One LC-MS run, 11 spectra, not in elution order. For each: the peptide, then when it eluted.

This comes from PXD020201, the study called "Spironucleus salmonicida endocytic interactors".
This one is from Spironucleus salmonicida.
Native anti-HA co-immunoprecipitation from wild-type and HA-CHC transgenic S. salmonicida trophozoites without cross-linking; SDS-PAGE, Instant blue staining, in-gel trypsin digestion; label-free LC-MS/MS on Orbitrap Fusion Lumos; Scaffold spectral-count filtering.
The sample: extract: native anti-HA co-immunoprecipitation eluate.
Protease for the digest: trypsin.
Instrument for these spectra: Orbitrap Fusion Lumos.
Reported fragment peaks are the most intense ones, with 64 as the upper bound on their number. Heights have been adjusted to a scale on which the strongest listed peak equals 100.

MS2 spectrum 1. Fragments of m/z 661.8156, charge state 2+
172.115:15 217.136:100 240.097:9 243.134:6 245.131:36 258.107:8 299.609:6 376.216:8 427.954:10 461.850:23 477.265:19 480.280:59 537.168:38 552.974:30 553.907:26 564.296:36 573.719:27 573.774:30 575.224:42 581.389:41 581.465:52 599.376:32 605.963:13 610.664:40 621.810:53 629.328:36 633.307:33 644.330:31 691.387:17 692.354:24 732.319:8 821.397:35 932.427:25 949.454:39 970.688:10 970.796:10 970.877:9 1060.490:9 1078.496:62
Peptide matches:
#1 MLEQEQSTSAAK, 0.99
Peak identities: [(376.216, "y4"), (477.265, "y5"), (564.296, "y6"), (692.354, "y7"), (821.397, "y8"), (949.454, "y9"), (1078.496, "y10"), (245.131, "b2"), (932.427, "y9-NH3"), (1060.490, "y10-H2O"), (217.136, "a2")]
RT (min): 14.9

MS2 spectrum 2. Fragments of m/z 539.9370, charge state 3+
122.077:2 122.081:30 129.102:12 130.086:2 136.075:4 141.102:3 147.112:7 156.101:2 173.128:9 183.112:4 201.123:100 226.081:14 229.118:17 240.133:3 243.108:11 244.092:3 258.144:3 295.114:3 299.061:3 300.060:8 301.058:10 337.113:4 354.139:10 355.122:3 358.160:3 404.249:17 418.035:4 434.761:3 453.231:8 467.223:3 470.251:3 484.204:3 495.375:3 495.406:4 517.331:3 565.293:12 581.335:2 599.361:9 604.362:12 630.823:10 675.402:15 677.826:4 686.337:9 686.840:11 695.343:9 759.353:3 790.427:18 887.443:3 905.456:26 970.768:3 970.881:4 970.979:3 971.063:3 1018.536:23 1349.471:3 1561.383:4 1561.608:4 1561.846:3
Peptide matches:
#1 DLENQLDDASIKEK, 0.99
Peak identities: [(147.112, "y1"), (404.249, "y3"), (517.331, "y4"), (604.362, "y5"), (675.402, "y6"), (790.427, "y7"), (905.456, "y8"), (453.231, "y8++"), (1018.536, "y9"), (630.823, "y11++"), (695.343, "y12++"), (229.118, "b2"), (358.160, "b3"), (129.102, "y1-H2O"), (130.086, "y1-NH3"), (258.144, "y2-H2O"), (887.443, "y8-H2O"), (565.293, "y10-NH3++"), (686.337, "y12-H2O++"), (201.123, "a2"), (226.081, "internal-EN-H2O"), (243.108, "internal-NQ"), (244.092, "internal-EN"), (686.840, "y12-H2O++ iso1")]
RT (min): 21.8

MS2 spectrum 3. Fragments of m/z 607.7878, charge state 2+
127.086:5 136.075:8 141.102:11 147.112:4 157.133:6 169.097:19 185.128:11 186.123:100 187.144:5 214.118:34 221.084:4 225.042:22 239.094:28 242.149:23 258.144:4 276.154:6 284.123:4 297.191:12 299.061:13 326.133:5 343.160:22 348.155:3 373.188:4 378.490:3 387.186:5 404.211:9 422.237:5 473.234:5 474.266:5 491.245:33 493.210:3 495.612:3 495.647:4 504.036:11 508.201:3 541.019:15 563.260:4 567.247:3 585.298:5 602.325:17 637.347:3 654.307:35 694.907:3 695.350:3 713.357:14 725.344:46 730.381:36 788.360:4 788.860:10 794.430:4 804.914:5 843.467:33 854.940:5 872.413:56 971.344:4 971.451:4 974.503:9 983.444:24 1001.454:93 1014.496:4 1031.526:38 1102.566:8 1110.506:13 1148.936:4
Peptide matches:
#1 NVEFAYSQEK, 0.99
Peak identities: [(147.112, "y1"), (276.154, "y2"), (404.211, "y3"), (491.245, "y4"), (654.307, "y5"), (725.344, "y6"), (872.413, "y7"), (1001.454, "y8"), (214.118, "b2"), (343.160, "b3"), (258.144, "y2-H2O"), (387.186, "y3-NH3"), (473.234, "y4-H2O"), (983.444, "y8-H2O"), (326.133, "b3-NH3"), (186.123, "a2"), (348.155, "internal-EFA"), (508.201, "internal-YSQE"), (136.075, "immonium Y")]
RT (min): 20.6

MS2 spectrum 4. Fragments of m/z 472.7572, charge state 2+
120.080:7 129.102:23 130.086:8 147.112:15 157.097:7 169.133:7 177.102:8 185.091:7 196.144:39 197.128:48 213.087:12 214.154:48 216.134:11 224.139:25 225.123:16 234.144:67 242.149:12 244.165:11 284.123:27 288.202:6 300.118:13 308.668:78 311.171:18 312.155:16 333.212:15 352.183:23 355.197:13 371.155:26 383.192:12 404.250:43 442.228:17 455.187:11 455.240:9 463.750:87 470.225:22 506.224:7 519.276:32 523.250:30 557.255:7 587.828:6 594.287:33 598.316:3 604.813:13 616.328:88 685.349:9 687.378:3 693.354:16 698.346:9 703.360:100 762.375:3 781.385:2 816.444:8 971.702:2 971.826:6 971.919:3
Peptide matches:
#1 QLSPDAVSK, 0.99
Peak identities: [(147.112, "y1"), (234.144, "y2"), (333.212, "y3"), (404.250, "y4"), (519.276, "y5"), (616.328, "y6"), (308.668, "y6++"), (703.360, "y7"), (352.183, "y7++"), (816.444, "y8"), (242.149, "b2"), (129.102, "y1-H2O"), (130.086, "y1-NH3"), (216.134, "y2-H2O"), (598.316, "y6-H2O"), (685.349, "y7-H2O"), (224.139, "b2-H2O"), (225.123, "b2-NH3"), (311.171, "b3-H2O"), (312.155, "b3-NH3"), (523.250, "b5-H2O"), (594.287, "b6-H2O"), (693.354, "b7-H2O"), (214.154, "a2"), (463.750, "precursor-H2O++"), (157.097, "internal-SP-CO"), (185.091, "internal-SP"), (213.087, "internal-PD"), (284.123, "internal-PDA"), (300.118, "internal-SPD"), (371.155, "internal-SPDA"), (383.192, "internal-PDAV"), (470.225, "internal-PDAVS")]
RT (min): 16.6

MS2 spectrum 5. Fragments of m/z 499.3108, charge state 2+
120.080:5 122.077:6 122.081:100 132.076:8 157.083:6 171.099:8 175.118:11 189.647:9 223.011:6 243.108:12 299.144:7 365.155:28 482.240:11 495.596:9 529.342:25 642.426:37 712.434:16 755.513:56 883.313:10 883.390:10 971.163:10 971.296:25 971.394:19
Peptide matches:
#1 NQLLLQLR, 0.99
Peak identities: [(175.118, "y1"), (529.342, "y4"), (642.426, "y5"), (755.513, "y6"), (243.108, "b2")]
RT (min): 28.1

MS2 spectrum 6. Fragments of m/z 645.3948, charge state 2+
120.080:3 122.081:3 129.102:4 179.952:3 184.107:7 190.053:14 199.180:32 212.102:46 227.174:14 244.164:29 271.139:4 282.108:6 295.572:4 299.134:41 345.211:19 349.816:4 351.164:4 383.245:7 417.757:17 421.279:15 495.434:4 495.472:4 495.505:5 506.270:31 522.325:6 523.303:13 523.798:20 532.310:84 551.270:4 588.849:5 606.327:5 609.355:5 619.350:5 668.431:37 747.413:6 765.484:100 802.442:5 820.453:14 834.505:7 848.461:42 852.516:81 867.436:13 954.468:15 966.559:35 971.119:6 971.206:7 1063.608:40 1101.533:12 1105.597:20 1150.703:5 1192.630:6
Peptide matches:
#1 ILPNSPPIITPK, 0.99
Peak identities: [(244.164, "y2"), (345.211, "y3"), (668.431, "y6"), (765.484, "y7"), (383.245, "y7++"), (852.516, "y8"), (966.559, "y9"), (1063.608, "y10"), (532.310, "y10++"), (588.849, "y11++"), (227.174, "b2"), (129.102, "y1-H2O"), (834.505, "y8-H2O"), (417.757, "y8-H2O++"), (523.303, "y10-H2O++"), (523.798, "y10-NH3++"), (199.180, "a2"), (184.107, "internal-PN-CO"), (212.102, "internal-PN"), (299.134, "internal-PNS"), (421.279, "internal-PPII"), (522.325, "internal-PPIIT")]
Looks chimeric with: VSSGITQIPFSR (2+), giving y4 506.270, y5 619.350, y6 747.413, y7 848.461, y10 1105.597, y11 1192.630
RT (min): 26.5

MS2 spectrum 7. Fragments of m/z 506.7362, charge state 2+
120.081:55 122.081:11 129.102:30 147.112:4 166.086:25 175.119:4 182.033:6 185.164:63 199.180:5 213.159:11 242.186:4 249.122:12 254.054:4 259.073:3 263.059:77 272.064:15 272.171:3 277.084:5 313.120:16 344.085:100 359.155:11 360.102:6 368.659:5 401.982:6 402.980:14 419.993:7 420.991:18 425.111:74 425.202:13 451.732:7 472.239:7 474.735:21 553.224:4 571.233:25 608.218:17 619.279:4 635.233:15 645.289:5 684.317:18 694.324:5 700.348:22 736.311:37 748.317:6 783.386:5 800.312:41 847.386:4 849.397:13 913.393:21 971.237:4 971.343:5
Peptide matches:
#1 VLKDDEM(ox)F, 0.95
Peak identities: [(166.086, "y1"), (313.120, "y2"), (800.312, "y6"), (913.393, "y7"), (213.159, "b2"), (700.348, "b6"), (847.386, "b7"), (249.122, "y2-CH4SO"), (608.218, "y5-CH4SO"), (736.311, "y6-CH4SO"), (849.397, "y7-CH4SO"), (783.386, "b7-CH4SO"), (185.164, "a2"), (474.735, "precursor-CH4SO++"), (359.155, "internal-KDD"), (360.102, "internal-DDE"), (472.239, "internal-LKDD"), (120.081, "immonium F")]
RT (min): 20.3

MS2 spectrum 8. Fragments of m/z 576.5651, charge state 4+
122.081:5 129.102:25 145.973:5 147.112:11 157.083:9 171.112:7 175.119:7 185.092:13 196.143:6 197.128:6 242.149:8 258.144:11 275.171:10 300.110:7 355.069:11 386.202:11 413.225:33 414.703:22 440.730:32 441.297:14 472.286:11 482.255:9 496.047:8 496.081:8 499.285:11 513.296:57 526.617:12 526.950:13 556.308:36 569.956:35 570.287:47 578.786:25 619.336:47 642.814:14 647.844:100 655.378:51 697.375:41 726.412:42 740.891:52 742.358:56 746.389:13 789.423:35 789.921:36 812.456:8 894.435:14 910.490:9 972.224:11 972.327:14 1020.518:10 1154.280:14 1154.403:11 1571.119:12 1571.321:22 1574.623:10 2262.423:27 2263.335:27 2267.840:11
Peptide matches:
#1 KLDAAGVAPSVGPDGRPGAALQQK, 0.99
Peak identities: [(147.112, "y1"), (275.171, "y2"), (812.456, "y8"), (513.296, "y10++"), (619.336, "y12++"), (413.225, "y12+++"), (647.844, "y13++"), (697.375, "y14++"), (740.891, "y15++"), (789.423, "y16++"), (526.617, "y16+++"), (499.285, "b5"), (556.308, "b6"), (655.378, "b7"), (726.412, "b8"), (910.490, "b10"), (746.389, "b16++"), (129.102, "y1-H2O"), (258.144, "y2-NH3"), (386.202, "y3-NH3"), (482.255, "b5-NH3"), (171.112, "internal-VA"), (185.092, "internal-PS"), (242.149, "internal-LQ"), (526.950, "y16+++ iso1"), (789.921, "y16++ iso1")]
RT (min): 21.5

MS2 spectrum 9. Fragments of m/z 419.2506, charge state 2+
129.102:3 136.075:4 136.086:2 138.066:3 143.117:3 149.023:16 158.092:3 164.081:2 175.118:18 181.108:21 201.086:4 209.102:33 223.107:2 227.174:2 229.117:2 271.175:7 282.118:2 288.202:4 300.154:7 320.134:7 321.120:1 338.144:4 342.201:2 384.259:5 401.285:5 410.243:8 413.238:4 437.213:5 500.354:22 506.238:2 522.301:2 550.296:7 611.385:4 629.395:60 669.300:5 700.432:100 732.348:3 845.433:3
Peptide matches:
#1 HAEVLIR, 0.99
Peak identities: [(175.118, "y1"), (288.202, "y2"), (401.285, "y3"), (500.354, "y4"), (629.395, "y5"), (700.432, "y6"), (209.102, "b2"), (338.144, "b3"), (437.213, "b4"), (550.296, "b5"), (158.092, "y1-NH3"), (271.175, "y2-NH3"), (384.259, "y3-NH3"), (611.385, "y5-H2O"), (320.134, "b3-H2O"), (181.108, "a2"), (522.301, "a5"), (410.243, "precursor-H2O++"), (201.086, "internal-AE"), (227.174, "internal-LI"), (229.117, "internal-EV"), (300.154, "internal-AEV"), (342.201, "internal-EVL"), (413.238, "internal-AEVL")]
RT (min): 17.7

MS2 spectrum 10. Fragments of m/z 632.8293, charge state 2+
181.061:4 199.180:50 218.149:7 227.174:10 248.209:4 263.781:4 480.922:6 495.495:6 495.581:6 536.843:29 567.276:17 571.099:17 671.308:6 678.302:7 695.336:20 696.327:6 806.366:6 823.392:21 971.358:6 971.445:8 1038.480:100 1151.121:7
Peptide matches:
#1 LISQQQSFDAK, 0.99
Peak identities: [(218.149, "y2"), (567.276, "y5"), (695.336, "y6"), (823.392, "y7"), (1038.480, "y9"), (227.174, "b2"), (678.302, "y6-NH3"), (806.366, "y7-NH3"), (199.180, "a2")]
RT (min): 18.7

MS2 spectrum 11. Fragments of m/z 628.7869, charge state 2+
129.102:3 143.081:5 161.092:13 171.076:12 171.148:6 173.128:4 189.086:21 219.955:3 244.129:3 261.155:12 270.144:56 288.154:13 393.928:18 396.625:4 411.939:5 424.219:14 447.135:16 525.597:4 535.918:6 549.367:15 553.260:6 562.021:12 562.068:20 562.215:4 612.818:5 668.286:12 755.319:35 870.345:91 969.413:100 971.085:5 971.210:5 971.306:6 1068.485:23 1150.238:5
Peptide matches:
#1 STVVDSDEYNK, 0.99
Peak identities: [(261.155, "y2"), (424.219, "y3"), (553.260, "y4"), (668.286, "y5"), (755.319, "y6"), (870.345, "y7"), (969.413, "y8"), (1068.485, "y9"), (189.086, "b2"), (288.154, "b3"), (129.102, "y1-H2O"), (244.129, "y2-NH3"), (171.076, "b2-H2O"), (270.144, "b3-H2O"), (161.092, "a2"), (447.135, "internal-DSDE")]
RT (min): 15.9